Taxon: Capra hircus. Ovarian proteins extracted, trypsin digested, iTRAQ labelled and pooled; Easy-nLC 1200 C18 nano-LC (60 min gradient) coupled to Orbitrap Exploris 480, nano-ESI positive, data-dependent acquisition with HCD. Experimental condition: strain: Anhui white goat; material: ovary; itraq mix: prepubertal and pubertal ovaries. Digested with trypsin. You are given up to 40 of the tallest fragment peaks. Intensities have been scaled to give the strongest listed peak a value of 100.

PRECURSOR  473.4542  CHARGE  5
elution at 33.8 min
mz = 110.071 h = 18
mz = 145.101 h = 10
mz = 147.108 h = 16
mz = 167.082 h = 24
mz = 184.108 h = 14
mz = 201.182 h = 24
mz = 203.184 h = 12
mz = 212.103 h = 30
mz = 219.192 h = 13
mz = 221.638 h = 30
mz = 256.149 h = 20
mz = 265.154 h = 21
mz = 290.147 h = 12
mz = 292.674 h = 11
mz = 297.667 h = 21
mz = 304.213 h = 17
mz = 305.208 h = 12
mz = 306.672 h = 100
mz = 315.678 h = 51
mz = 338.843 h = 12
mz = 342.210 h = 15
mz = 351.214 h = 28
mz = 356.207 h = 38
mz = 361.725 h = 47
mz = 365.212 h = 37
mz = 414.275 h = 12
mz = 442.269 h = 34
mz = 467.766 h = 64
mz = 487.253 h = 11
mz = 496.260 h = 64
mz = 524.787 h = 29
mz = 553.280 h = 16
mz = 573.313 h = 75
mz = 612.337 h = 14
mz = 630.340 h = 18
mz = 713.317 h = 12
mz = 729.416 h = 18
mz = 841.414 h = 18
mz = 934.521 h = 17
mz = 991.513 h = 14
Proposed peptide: [+304.2054]-HSTVFDNLPNPDDRK[+304.2054], probability 99%
Molecular formula: C89[13C]14H163N29[15N]2O32 | Explained intensity: 75% | Residues whose order the peaks leave open: F5-D6, P11-D12, R14-K15
Explained peaks:
mz = 110.071 h = 18 assignment = imm(H)
mz = 145.101 h = 10 assignment = ?
mz = 147.108 h = 16 assignment = ?
mz = 167.082 h = 24 assignment = ?
mz = 184.108 h = 14 assignment = int PN-CO
mz = 201.182 h = 24 assignment = ?
mz = 203.184 h = 12 assignment = ?
mz = 212.103 h = 30 assignment = int PN
mz = 219.192 h = 13 assignment = ?
mz = 221.638 h = 30 assignment = b1²⁺
mz = 256.149 h = 20 assignment = b2-H2O²⁺
mz = 265.154 h = 21 assignment = b2²⁺
mz = 290.147 h = 12 assignment = ?
mz = 292.674 h = 11 assignment = ?
mz = 297.667 h = 21 assignment = ?
mz = 304.213 h = 17 assignment = y2²⁺
mz = 305.208 h = 12 assignment = intact tag
mz = 306.672 h = 100 assignment = b3-H2O²⁺
mz = 315.678 h = 51 assignment = b3²⁺
mz = 338.843 h = 12 assignment = ?
mz = 342.210 h = 15 assignment = ?
mz = 351.214 h = 28 assignment = ?
mz = 356.207 h = 38 assignment = b4-H2O²⁺
mz = 361.725 h = 47 assignment = y3²⁺
mz = 365.212 h = 37 assignment = b4²⁺
mz = 414.275 h = 12 assignment = a1
mz = 442.269 h = 34 assignment = b1
mz = 467.766 h = 64 assignment = y5²⁺
mz = 487.253 h = 11 assignment = b6-H2O²⁺
mz = 496.260 h = 64 assignment = b6²⁺
mz = 524.787 h = 29 assignment = y6²⁺
mz = 553.280 h = 16 assignment = b7²⁺
mz = 573.313 h = 75 assignment = y7²⁺
mz = 612.337 h = 14 assignment = ?
mz = 630.340 h = 18 assignment = ?
mz = 713.317 h = 12 assignment = ?
mz = 729.416 h = 18 assignment = b4
mz = 841.414 h = 18 assignment = ?
mz = 934.521 h = 17 assignment = y5
mz = 991.513 h = 14 assignment = b6